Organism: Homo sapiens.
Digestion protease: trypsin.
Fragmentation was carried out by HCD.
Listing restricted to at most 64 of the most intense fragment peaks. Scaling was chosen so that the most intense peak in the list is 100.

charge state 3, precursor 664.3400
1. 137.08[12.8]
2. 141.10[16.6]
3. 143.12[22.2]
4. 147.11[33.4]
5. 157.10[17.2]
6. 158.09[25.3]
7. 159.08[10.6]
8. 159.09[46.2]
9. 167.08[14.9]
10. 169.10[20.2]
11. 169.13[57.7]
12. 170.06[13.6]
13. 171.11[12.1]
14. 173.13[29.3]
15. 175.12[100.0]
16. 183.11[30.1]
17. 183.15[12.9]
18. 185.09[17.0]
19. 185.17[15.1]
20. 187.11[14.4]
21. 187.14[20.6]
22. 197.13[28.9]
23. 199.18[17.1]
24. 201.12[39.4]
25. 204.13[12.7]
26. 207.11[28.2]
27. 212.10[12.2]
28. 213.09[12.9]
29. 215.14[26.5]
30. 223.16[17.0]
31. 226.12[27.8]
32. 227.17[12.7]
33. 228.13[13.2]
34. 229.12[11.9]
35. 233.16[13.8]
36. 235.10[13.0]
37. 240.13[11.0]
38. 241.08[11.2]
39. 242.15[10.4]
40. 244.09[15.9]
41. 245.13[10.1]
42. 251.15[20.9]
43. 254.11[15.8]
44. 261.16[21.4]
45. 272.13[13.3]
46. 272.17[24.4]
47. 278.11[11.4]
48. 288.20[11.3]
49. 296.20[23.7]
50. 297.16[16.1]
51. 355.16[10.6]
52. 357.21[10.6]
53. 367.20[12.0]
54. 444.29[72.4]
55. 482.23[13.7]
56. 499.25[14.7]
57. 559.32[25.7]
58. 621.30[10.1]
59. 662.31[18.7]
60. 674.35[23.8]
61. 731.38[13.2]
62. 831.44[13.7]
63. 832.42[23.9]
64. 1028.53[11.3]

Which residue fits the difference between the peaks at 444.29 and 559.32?
A difference of 115.03 is observed; it matches aspartate (D), residue mass 115.03.

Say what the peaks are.
157.10 is a(2) | 158.09 is y(1)-NH3 | 167.08 is b(2)-H2O | 175.12 is y(1) | 185.09 is b(2) | 254.11 is b(3)-H2O | 272.13 is b(3) | 288.20 is y(2) | 367.20 is b(4)-H2O | 444.29 is y(4) | 482.23 is b(5)-NH3 | 499.25 is b(5) | 559.32 is y(5) | 662.31 is b(6) | 674.35 is y(6) | 731.38 is y(7) | 832.42 is y(8) | 1028.53 is y(10)

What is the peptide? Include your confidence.
PSSINYMVAPVTGN[Deamidated]DVGIR (confidence 85%)